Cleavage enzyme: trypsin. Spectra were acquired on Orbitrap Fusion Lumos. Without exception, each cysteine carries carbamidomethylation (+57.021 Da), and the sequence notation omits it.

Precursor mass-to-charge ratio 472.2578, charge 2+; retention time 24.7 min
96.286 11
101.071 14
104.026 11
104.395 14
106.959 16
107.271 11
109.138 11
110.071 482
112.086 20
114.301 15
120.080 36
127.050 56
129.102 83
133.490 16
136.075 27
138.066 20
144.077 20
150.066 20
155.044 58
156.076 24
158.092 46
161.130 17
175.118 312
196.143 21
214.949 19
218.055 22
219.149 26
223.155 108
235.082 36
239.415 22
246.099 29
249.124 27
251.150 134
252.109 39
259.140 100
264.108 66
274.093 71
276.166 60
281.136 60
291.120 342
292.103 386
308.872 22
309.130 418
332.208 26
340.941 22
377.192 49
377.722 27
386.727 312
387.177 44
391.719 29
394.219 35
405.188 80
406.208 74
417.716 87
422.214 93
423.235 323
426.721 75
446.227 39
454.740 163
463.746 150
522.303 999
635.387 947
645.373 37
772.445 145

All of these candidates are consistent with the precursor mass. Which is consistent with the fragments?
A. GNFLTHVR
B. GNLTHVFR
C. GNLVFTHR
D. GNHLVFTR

D
The b and y ion matches total 3 for A, 3 for B, 3 for C and 9 for D.

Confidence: high
Peak annotations: 522.30 (y4), 635.39 (y5), 110.07 (immonium H), 309.13 (b3), 292.10 (b3-NH3), 291.12 (b3-H2O), 423.24 (y3), 386.73 (y6²⁺), 175.12 (y1), 463.75 (precursor-NH3²⁺), 772.45 (y6), 251.15 (internal-HL), 223.16 (internal-HL-CO), 259.14 (y2-NH3), 422.21 (b4), 405.19 (b4-NH3), 406.21 (y3-NH3), 281.14 (a3), 276.17 (y2), 155.04 (b2-NH3), 158.09 (y1-NH3), 252.11 (internal-NH), 120.08 (immonium F), 394.22 (a4), 249.12 (internal-FT), 377.72 (y6-H2O²⁺), 144.08 (a2), 112.09 (immonium R-NH3)